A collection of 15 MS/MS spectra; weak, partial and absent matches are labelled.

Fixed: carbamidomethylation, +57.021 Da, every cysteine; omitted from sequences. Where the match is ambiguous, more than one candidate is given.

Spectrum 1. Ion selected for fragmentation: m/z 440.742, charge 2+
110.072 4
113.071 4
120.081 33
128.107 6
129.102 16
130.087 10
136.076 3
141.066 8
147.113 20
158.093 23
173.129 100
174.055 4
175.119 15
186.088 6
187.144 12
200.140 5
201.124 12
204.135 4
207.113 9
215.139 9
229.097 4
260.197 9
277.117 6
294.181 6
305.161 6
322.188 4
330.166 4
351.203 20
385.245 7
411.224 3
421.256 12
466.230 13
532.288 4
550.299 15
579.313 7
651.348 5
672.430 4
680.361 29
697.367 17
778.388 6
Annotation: Imm-F = 120.08, y1-H2O = 129.10, y1-NH3 = 130.09, y1 = 147.11, a2 = 173.13, internal-IT-CO = 187.14, b2 = 201.12, internal-IT = 215.14, y2 = 294.18, internal-TLD = 330.17, y3 = 351.20, y4 = 466.23, y5 = 579.31, y6 = 680.36
Possible peptides: {"SITLDGFK": 0.95}
Monoisotopic mass: 879.4702 Da | Bonds covered: 6 of 7 | Order taken from the database: S1-I2

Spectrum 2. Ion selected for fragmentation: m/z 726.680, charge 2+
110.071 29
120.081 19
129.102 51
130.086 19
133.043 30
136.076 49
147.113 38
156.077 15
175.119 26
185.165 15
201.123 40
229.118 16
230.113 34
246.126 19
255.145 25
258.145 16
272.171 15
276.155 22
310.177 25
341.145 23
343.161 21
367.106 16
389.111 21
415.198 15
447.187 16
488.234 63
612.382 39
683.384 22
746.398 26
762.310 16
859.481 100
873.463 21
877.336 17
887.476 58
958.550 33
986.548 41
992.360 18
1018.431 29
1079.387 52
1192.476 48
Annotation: -
Possible peptides: not identified

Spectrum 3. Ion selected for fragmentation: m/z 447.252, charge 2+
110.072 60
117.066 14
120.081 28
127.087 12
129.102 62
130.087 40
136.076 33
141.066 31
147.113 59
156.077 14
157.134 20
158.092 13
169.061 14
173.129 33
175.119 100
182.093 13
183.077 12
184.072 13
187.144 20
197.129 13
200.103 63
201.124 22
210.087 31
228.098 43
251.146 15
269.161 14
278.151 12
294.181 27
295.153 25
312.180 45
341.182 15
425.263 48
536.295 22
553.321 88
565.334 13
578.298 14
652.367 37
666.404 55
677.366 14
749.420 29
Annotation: -
Possible peptides: none found

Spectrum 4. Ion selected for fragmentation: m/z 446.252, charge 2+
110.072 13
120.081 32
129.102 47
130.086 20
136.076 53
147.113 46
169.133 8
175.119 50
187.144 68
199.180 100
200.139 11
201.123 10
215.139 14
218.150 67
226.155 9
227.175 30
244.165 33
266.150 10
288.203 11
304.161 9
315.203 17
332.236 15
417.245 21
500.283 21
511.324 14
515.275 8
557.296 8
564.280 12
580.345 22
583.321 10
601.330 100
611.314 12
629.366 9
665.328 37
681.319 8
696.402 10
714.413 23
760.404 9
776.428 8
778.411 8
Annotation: y1 = 175.12, a2 = 199.18, b2 = 227.18, y2 = 304.16, y3 = 417.25, y4-CH4SO = 500.28, y4 = 564.28, y5-CH4SO = 601.33, y5 = 665.33, y6-CH4SO = 714.41, y6-H2O = 760.40, y6 = 778.41
Possible peptides: {"LLTM[+15.9949]IER": 0.98}
Monoisotopic mass: 890.4895 Da | Bonds covered: 6 of 6 | Order taken from the database: none

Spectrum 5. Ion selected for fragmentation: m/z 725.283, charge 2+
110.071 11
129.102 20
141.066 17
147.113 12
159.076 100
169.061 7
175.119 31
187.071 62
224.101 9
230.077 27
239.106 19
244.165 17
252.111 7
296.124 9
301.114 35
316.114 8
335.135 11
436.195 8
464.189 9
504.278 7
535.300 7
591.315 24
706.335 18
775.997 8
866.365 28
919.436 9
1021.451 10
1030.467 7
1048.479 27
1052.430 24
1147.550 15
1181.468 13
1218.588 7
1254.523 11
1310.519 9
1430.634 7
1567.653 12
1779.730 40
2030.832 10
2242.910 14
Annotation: y1-H2O = 129.10, y1 = 147.11, y2 = 244.17, b3 = 301.11
Possible peptides: {"ENGDEGASEDSDPK": 0.35, "other": 0.65}

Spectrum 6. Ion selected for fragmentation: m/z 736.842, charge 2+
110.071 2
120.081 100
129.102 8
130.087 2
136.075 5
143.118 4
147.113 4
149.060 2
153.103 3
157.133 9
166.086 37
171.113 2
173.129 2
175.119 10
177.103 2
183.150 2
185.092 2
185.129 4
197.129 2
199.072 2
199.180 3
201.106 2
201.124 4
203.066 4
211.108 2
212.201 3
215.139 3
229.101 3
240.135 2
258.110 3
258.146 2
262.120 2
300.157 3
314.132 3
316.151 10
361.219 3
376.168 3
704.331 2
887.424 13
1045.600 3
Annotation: -
Possible peptides: unidentified

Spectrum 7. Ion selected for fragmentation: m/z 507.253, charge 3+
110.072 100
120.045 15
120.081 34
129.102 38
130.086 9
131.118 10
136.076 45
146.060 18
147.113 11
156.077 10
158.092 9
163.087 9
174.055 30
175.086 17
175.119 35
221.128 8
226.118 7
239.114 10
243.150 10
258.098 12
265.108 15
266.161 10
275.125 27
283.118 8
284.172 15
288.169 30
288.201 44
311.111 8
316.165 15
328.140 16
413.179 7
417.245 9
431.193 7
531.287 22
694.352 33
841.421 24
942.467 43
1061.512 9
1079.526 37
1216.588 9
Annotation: -
Possible peptides: none found

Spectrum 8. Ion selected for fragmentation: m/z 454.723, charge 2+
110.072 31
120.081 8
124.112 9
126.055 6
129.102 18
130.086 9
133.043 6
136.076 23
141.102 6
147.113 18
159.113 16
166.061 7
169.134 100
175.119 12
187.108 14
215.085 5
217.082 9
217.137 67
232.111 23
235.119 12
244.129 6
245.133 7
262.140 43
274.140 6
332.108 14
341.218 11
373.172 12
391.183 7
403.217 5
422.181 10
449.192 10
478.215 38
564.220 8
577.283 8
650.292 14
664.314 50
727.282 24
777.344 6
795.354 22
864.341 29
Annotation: y1-H2O = 129.10, y1-NH3 = 130.09, y1 = 147.11, internal-SV-CO = 159.11, internal-SV = 187.11, internal-SE = 217.08, a2 = 217.14, y2-H2O = 244.13, b2 = 245.13, y2 = 262.14, internal-SVS = 274.14, internal-SED = 332.11, y3-H2O = 373.17, y3 = 391.18, y4 = 478.22, y5 = 577.28, y6 = 664.31, y7-H2O = 777.34, y7 = 795.35
Possible peptides: {"IMSVSEDK": 0.99}
Monoisotopic mass: 907.4321 Da | Bonds covered: 7 of 7 | Order taken from the database: none

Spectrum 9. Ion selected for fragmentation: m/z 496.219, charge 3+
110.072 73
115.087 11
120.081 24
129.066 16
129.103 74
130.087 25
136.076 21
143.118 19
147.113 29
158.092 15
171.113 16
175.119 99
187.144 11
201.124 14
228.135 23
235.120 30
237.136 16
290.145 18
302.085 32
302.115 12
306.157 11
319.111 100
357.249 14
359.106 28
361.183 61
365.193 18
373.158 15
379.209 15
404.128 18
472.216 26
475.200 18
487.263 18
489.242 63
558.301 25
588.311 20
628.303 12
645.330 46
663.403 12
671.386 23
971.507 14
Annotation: -
Possible peptides: unassigned

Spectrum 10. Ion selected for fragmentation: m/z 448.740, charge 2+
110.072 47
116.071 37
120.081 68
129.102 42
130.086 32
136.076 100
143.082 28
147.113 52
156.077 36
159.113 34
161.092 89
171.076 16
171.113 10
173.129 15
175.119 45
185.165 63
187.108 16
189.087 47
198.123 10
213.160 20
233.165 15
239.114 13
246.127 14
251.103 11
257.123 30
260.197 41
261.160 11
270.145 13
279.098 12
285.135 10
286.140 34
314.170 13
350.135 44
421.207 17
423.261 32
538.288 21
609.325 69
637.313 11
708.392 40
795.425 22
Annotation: y1-H2O = 129.10, y1-NH3 = 130.09, Imm-Y = 136.08, y1 = 147.11, internal-SV-CO = 159.11, a2 = 161.09, b2-H2O = 171.08, internal-VA = 171.11, internal-SV = 187.11, b2 = 189.09, internal-DY-CO = 251.10, y2 = 260.20, b3-H2O = 270.15, internal-DY = 279.10, internal-VAD = 286.14, internal-ADY = 350.14, y3 = 423.26, y4 = 538.29, y5 = 609.33, y6 = 708.39, y7 = 795.43
Possible peptides: {"TSVADYLK": 0.99}
Monoisotopic mass: 895.4651 Da | Bonds covered: 7 of 7 | Order taken from the database: none

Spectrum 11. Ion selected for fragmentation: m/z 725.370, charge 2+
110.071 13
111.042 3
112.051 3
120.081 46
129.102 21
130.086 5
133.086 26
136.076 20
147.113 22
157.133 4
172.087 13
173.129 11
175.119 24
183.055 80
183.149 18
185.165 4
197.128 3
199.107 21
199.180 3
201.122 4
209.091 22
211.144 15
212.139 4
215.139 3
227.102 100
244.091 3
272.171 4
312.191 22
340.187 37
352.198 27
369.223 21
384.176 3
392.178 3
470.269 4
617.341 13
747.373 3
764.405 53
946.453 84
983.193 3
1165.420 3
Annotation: -
Possible peptides: unidentified

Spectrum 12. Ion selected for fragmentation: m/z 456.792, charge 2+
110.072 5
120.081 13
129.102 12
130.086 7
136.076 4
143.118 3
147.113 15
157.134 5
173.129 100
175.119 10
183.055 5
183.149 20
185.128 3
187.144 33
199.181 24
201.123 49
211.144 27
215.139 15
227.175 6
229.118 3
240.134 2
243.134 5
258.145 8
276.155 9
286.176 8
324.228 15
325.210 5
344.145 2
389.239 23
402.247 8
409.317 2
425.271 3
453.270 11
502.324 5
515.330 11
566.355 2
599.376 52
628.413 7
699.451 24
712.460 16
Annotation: -
Possible peptides: unassigned

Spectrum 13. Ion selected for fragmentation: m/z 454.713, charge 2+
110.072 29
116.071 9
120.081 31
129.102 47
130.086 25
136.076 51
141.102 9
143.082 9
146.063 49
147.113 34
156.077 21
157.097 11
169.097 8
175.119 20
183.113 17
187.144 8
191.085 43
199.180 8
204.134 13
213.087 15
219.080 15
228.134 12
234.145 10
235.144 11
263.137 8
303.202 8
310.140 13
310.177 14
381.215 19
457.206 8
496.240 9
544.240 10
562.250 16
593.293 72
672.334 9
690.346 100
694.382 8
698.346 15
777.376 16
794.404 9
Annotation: Imm-F = 120.08, y1-H2O = 129.10, y1-NH3 = 130.09, y1 = 147.11, a2 = 191.09, internal-PD = 213.09, b2 = 219.08, y2 = 234.15, internal-PPD = 310.14, y3 = 381.22, internal-PPDF = 457.21, y4 = 496.24, internal-PPDFS = 544.24, y5 = 593.29, y6-H2O = 672.33, y6 = 690.35, y7 = 777.38
Possible peptides: {"MSPPDFSK": 0.99}
Monoisotopic mass: 907.4110 Da | Bonds covered: 7 of 7 | Order taken from the database: none

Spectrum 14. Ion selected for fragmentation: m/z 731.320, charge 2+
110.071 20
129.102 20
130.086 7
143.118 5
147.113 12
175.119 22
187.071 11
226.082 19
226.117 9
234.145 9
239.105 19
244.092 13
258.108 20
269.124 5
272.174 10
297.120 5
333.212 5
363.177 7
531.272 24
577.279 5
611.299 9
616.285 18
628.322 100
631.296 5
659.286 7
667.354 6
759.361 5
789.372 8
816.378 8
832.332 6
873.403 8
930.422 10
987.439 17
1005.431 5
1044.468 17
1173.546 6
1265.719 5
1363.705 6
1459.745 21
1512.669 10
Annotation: -
Possible peptides: no reliable match

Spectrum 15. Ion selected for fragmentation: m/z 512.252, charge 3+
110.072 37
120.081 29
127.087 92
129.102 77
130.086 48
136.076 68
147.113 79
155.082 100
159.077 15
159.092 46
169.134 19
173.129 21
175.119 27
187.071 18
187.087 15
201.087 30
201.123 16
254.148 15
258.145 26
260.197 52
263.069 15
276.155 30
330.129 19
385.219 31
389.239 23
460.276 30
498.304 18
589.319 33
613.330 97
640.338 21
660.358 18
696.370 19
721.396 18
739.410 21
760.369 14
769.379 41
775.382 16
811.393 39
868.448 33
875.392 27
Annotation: b2-NH3^2 = 127.09, y1-H2O = 129.10, y1-NH3 = 130.09, y1 = 147.11, internal-DA-CO = 159.08, internal-DA = 187.07, internal-AE = 201.09, y2 = 260.20, internal-DM[+15.9949] = 263.07, internal-EAE = 330.13, b3 = 385.22, y3 = 389.24, y4 = 460.28, b4 = 498.30, y5 = 589.32, b5 = 613.33, y6 = 660.36, b6-CH4SO = 696.37, b6 = 760.37, y7 = 775.38, b7-CH4SO = 811.39, b7 = 875.39
Possible peptides: {"IRDIDM[+15.9949]DAEAEIK": 0.99}
Monoisotopic mass: 1533.7345 Da | Bonds covered: 10 of 12 | Order taken from the database: I1-D3

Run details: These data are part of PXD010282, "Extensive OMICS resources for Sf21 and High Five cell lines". Organisms in this study: Spodoptera frugiperda and Trichoplusia ni. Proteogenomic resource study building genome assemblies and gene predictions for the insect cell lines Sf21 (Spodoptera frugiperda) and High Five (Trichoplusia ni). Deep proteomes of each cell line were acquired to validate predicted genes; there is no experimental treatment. Proteolysis: trypsin. Fragment peaks have been charge-reduced to 1+ wherever their charge could be determined.